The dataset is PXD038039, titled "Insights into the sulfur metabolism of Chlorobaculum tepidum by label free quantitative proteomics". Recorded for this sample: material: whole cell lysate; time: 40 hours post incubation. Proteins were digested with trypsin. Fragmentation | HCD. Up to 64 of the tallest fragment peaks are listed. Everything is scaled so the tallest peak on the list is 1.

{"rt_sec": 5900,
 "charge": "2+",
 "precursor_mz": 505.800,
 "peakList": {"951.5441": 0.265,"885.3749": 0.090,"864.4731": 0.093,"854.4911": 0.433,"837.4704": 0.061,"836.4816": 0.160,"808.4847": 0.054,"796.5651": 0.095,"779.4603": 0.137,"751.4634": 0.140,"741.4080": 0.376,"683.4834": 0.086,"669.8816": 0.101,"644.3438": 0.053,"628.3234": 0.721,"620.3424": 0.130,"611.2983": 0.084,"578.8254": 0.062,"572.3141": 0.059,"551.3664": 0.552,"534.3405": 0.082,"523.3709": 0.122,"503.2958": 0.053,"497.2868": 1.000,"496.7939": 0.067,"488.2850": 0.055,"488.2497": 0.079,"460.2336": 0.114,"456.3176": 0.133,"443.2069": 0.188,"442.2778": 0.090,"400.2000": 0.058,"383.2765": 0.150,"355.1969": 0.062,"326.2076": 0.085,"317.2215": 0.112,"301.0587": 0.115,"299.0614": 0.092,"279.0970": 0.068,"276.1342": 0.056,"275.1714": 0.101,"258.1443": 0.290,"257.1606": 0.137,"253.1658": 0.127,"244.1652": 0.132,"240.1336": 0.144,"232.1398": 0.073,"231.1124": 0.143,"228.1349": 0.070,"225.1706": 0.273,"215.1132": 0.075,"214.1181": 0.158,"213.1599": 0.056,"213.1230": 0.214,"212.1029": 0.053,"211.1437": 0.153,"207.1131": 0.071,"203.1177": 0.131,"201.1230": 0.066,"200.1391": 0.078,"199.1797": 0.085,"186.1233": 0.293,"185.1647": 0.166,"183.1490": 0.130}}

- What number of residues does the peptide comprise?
  Its length is 9 residues.

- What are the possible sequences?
  RLLPAPMGR, 99%

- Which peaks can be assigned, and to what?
  int. LP-CO: 183.1490
int. LP: 211.1437
y2-NH3: 215.1132
y2: 232.1398
b2-NH3: 253.1658
b3: 383.2765
y4-NH3: 443.2069
y4: 460.2336
p-H2O(2+): 496.7939
p-NH3(2+): 497.2868
a5: 523.3709
b5-NH3: 534.3405
b5: 551.3664
y6-NH3: 611.2983
y6: 628.3234
y7: 741.4080
a7: 751.4634
b7: 779.4603
a8: 808.4847
b8: 836.4816
y8-NH3: 837.4704
y8: 854.4911

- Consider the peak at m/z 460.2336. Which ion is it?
  Assignment for m/z 460.2336: y4, i.e. the last 4 residues (PMGR), charge 1+.

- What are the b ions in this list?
  b3, b5, b7 and b8.